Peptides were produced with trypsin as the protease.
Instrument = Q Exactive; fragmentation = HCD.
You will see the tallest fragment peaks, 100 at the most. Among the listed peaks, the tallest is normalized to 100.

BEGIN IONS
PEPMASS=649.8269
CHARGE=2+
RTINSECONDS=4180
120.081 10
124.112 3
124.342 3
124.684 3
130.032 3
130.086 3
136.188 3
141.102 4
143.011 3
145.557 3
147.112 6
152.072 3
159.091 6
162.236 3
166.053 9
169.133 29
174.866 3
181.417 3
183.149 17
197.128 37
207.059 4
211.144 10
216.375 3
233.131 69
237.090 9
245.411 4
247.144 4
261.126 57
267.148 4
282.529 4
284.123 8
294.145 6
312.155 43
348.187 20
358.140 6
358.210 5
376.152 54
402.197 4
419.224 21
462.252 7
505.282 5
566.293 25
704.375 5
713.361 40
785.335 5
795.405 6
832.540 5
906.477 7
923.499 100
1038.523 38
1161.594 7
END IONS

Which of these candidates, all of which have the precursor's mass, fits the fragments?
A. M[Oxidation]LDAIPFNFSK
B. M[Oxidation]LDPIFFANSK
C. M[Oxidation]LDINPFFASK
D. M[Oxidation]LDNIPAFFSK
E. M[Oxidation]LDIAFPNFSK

B; M[Oxidation]LDPIFFANSK.

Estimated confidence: 0.99
Identified fragments: 120.081 is F immonium; 130.086 is y1-NH3; 147.112 is y1; 183.149 is internal-PI-CO; 197.128 is b2-CH4SO; 211.144 is internal-PI; 233.131 is a2; 261.126 is b2; 312.155 is b3-CH4SO; 348.187 is y3; 358.140 is b3-H2O; 358.210 is internal-PIF; 376.152 is b3; 402.197 is y4-NH3; 419.224 is y4; 462.252 is y8++; 505.282 is internal-PIFF; 566.293 is y5; 713.361 is y6; 906.477 is y8-NH3; 923.499 is y8; 1038.523 is y9